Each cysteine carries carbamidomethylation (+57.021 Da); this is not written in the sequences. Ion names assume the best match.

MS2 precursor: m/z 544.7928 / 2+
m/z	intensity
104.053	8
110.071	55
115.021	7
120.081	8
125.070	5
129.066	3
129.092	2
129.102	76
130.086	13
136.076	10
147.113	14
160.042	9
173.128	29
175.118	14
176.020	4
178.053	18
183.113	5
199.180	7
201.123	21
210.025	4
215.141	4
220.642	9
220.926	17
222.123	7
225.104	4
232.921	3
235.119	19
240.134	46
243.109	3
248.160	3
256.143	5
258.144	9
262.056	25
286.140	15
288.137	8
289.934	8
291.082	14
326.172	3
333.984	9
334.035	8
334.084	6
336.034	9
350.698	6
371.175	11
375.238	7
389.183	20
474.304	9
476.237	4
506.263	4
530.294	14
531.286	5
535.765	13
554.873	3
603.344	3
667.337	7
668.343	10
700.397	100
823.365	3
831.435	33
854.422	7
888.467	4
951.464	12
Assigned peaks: 175.12 [y1]; 375.24 [y3]; 474.30 [y4]; 603.34 [y5]; 700.40 [y6]; 350.70 [y6 2+]; 831.44 [y7]; 258.14 [b2]; 389.18 [b3]; 240.13 [b2-H2O]; 371.18 [b3-H2O]; 326.17 [PEV internal]; 104.05 [immonium M]
Proposed sequence: EKMPEVLSR
Estimated probability: 99%
Chemical formula: C46H81N13O15S
Calculated monoisotopic mass: 1087.5696 Da
Mass error: +1.3 ppm
Share of listed intensity explained: 33%
Bonds covered: 6 of 8
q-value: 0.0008
Measured neutral mass: 1087.571 Da
Order not fixed by the main ion series: E1-K2, L7-S8

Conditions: For digestion, trypsin was used. Instrument of acquisition: Orbitrap Fusion. Note that fragments of known charge are reported as if singly charged.